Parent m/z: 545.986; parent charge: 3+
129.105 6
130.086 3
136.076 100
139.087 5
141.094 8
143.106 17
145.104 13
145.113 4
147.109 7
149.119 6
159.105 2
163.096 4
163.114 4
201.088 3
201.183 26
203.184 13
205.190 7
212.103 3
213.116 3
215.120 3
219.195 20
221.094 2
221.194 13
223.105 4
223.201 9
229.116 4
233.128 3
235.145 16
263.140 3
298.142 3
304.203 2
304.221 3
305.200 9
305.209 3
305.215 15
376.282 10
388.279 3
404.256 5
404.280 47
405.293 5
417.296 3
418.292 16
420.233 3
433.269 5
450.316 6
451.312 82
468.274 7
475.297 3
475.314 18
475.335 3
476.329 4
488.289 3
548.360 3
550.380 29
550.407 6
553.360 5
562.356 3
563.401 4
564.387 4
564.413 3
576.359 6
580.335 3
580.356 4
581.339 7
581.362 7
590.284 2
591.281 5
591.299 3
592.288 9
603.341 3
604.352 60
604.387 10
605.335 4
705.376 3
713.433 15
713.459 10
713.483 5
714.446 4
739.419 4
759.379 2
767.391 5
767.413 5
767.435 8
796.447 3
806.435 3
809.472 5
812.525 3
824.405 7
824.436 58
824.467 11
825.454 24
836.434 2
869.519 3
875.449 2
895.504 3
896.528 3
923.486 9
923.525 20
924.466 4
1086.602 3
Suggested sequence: [iTRAQ8plex]-VAEYGVYVK[iTRAQ8plex], very high, 99%
Elemental formula: C63[13C]14H122N16[15N]2O20 | Cleavages seen: 8 of 8 | Measured neutral mass: 1634.936 Da | Residues the ladder does not order: none
Assigned peaks: 136.076 = Imm-Y, 305.209 = cleaved tag, 376.282 = a1, 404.280 = b1, 451.312 = y1, 475.314 = b2, 550.380 = y2, 576.359 = a3, 604.352 = b3, 713.459 = y3, 767.435 = b4, 796.447 = a5, 806.435 = b5-H2O, 812.525 = y4, 824.436 = b5, 869.519 = y5, 923.525 = b6

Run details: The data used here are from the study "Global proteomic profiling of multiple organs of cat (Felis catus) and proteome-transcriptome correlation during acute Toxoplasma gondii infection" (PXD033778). Sample: Felis catus. Recorded for this sample: time: 7 days post-infection. The proteins underwent trypsin digestion. MS/MS acquired on TripleTOF 5600.